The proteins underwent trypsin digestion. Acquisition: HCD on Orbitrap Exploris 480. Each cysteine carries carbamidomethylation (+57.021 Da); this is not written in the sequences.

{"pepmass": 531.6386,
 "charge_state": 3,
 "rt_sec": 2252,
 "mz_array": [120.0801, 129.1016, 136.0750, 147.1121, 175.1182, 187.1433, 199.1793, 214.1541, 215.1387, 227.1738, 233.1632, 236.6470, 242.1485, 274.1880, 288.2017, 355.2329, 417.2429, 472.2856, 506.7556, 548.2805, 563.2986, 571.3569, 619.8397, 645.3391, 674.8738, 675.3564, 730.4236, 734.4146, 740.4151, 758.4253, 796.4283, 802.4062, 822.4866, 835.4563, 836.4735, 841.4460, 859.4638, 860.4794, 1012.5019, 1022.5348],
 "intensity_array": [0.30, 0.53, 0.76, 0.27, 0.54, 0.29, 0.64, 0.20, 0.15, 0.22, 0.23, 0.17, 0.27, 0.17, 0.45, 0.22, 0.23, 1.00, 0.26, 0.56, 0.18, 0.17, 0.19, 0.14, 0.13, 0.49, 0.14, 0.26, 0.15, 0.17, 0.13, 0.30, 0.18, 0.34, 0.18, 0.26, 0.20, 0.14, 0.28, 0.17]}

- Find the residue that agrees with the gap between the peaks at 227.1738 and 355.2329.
  The two peaks differ by 128.0591; this matches glutamine (Q), residue mass 128.0586.

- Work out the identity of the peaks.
  m/z 199.1793: a2
m/z 129.1016: y1-18
m/z 675.3564: y12-17^2
m/z 1012.5019: y9
m/z 147.1121: y1
m/z 506.7556: y9^2
m/z 227.1738: b2
m/z 355.2329: b3
m/z 619.8397: y11^2
m/z 563.2986: y10^2
m/z 740.4151: y13^2
m/z 796.4283: y7

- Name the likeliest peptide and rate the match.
  ILQLISEHQAEIAK
Assignment confidence: 99%

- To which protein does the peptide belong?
  SAM domain-containing protein (mlt-3, Q9U2L2), residues 225 to 238.

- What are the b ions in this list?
  b2 and b3.

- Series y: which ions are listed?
  y1, y7, y9, y10, y11 and y13.

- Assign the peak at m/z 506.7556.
  The signal at m/z 506.7556 corresponds to y9^2, namely the last 9 residues (SEHQAEIAK), charge 2+.